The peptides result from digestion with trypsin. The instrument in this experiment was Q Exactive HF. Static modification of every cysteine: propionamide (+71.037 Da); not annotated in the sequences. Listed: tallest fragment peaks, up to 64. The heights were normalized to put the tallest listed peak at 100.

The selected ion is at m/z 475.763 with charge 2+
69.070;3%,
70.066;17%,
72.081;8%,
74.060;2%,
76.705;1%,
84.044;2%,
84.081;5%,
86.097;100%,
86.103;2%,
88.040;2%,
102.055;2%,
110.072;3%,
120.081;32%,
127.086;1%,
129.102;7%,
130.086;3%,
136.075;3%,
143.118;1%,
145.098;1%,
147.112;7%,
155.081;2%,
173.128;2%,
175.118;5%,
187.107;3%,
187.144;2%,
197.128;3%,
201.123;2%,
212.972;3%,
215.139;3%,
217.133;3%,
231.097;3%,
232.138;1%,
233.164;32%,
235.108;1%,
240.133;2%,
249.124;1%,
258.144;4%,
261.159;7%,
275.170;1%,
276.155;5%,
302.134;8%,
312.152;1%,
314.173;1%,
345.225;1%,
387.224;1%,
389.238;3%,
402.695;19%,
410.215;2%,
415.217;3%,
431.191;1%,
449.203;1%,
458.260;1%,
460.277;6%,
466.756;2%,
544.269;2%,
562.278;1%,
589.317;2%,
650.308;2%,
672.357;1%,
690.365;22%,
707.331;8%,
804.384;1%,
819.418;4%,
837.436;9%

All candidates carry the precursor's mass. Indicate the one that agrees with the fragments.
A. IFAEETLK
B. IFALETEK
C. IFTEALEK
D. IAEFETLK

C fits best. b and y ions that find a matching peak: 4 for A, 5 for B, 9 for C and 3 for D.

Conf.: very high, 99%
Labelled peaks:
147.112: y1
276.155: y2
389.238: y3
460.277: y4
589.317: y5
690.365: y6
837.436: y7
261.159: b2
562.278: b5
129.102: y1-H2O
130.086: y1-NH3
258.144: y2-H2O
672.357: y6-H2O
819.418: y7-H2O
410.215: y7-H2O 2+
544.269: b5-H2O
233.164: a2
466.756: precursor-H2O 2+
231.097: int. TE
249.124: int. FT
302.134: int. TEA
415.217: int. TEAL
449.203: int. FTEA
74.060: Imm-T
84.044: Imm-E-H2O
84.081: Imm-K-NH3
86.097: Imm-L/I
102.055: Imm-E
120.081: Imm-F
Likely co-fragmented peptide: FPGCMLGR/2 at m/z 476.23, with y1 175.118, y2 232.138, y3 345.225, y5 650.308, y6 707.331, y7 804.384